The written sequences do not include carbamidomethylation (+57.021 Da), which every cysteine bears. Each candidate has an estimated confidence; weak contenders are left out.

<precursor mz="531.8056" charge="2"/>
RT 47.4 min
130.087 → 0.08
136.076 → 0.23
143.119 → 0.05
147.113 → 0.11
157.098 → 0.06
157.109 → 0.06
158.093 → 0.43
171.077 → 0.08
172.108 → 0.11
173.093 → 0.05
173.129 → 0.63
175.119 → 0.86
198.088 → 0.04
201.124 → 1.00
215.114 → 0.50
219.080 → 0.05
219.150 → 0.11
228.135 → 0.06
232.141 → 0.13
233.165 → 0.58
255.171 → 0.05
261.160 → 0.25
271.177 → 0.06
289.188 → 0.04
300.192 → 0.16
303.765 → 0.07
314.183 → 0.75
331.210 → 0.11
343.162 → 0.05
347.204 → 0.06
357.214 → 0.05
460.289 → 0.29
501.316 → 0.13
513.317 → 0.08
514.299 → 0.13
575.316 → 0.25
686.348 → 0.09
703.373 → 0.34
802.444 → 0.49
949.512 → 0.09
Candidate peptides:
- LFVQDLTAR	45%
Measured neutral mass: 1061.597 Da
Peak identities: 175.119 -> y1, 347.204 -> y3, 460.289 -> y4, 575.316 -> y5, 703.373 -> y6, 802.444 -> y7, 949.512 -> y8, 261.160 -> b2, 157.109 -> y1-H2O, 158.093 -> y1-NH3, 686.348 -> y6-NH3, 233.165 -> a2, 173.093 -> int TA, 228.135 -> int VQ, 343.162 -> int VQD

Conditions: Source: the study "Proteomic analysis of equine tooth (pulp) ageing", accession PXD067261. The sample derives from Equus caballus. The sample: material: dental pulp of cheek tooth; extract: guanidine hydrochloride extract. The protease here was trypsin. Instrument = Q Exactive HF.